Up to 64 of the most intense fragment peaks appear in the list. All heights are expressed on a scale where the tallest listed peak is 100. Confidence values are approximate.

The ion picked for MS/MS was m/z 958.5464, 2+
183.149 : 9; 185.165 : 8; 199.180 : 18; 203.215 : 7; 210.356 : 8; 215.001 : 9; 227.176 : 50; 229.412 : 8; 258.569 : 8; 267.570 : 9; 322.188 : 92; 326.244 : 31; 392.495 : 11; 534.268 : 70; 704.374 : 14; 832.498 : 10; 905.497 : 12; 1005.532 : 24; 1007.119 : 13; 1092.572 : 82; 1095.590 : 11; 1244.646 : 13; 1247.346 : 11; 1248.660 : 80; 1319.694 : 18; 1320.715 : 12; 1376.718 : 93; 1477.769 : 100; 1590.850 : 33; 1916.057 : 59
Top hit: ILVLTGAGVSTSLGIPDFR (near certain, 99%)
Formula: C87H146N22O26 | Theoretical neutral mass: 1915.0779 Da | Error: +0.2 ppm | Backbone bonds with an ion: 11 of 18 | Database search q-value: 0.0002 | Precursor neutral mass: 1915.078 Da
Marked peaks:
322.188	y2
534.268	y4
704.374	y6
1005.532	y9
1092.572	y10
1248.660	y12
1319.694	y13
1376.718	y14
1477.769	y15
1590.850	y16
227.176	b2
326.244	b3
199.180	a2

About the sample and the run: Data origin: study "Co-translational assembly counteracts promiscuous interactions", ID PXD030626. This one is from Saccharomyces cerevisiae. Experimental condition: material: affinity pull-down eluate. The protein sample was treated with trypsin for digestion. The mass spectrometer was Orbitrap Fusion Lumos. Charge deconvolution was applied to those fragments whose charge was readable.